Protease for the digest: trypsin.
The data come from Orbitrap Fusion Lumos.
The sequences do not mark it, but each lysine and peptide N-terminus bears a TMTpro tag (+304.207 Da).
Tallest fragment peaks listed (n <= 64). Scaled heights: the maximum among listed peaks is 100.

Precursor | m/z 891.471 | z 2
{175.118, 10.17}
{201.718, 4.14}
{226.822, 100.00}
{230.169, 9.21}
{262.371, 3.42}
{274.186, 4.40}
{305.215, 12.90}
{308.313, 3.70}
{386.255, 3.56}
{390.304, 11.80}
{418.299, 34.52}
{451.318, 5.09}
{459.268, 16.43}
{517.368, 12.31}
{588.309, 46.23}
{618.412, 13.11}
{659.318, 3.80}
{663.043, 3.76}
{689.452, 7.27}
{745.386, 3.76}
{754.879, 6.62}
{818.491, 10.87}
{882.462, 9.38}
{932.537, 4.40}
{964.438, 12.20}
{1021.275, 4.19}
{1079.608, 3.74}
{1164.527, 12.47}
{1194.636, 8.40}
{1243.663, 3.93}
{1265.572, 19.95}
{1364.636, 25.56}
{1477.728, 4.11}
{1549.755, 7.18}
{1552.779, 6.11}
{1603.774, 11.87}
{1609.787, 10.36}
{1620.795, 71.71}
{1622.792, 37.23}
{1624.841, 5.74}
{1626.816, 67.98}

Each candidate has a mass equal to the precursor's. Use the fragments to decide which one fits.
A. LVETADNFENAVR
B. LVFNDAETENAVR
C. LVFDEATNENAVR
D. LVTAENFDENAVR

Answer: D
Matched b and y ions stand at 11 for A, 9 for B, 9 for C and 16 for D.

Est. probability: 99%
What each peak is:
ion	m/z
y1	175.12
y2	274.19
tag ion	305.22
a1	390.30
b1	418.30
y4	459.27
b2	517.37
y5	588.31
b3	618.41
b4	689.45
b5	818.49
p-H2O++	882.46
b6	932.54
y8	964.44
b7	1079.61
y10	1164.53
b8	1194.64
y11	1265.57
y12	1364.64